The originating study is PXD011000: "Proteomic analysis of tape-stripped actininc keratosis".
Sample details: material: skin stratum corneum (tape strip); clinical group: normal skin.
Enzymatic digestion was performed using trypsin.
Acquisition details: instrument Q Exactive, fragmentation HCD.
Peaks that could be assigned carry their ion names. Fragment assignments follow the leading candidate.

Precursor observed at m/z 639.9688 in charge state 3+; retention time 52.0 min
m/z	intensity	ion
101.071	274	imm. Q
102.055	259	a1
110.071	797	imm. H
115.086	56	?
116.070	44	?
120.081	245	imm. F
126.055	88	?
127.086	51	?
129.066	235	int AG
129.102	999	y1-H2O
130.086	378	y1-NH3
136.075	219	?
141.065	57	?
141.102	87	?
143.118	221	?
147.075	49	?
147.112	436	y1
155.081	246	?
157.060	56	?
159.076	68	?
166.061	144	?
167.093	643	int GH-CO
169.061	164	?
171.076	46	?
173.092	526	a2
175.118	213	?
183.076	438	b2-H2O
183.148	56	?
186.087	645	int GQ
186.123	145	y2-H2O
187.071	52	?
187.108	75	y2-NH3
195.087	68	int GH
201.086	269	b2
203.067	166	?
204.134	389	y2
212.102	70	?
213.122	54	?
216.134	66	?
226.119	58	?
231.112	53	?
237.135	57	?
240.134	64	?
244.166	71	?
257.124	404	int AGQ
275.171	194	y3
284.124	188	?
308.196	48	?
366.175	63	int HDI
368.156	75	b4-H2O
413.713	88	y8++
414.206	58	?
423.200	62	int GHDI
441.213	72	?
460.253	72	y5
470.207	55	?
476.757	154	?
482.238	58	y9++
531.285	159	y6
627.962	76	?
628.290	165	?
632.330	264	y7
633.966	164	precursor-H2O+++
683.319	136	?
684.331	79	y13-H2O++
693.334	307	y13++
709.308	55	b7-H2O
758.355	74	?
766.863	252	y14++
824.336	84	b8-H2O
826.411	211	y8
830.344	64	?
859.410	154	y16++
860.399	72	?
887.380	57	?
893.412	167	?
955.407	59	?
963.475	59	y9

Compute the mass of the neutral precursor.
Evaluating 3 × (m/z − 1.00728) gives 1916.885 Da.

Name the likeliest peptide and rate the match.
EAGQFGHDIHH[Carbamidomethyl]TAGQAGK (90%)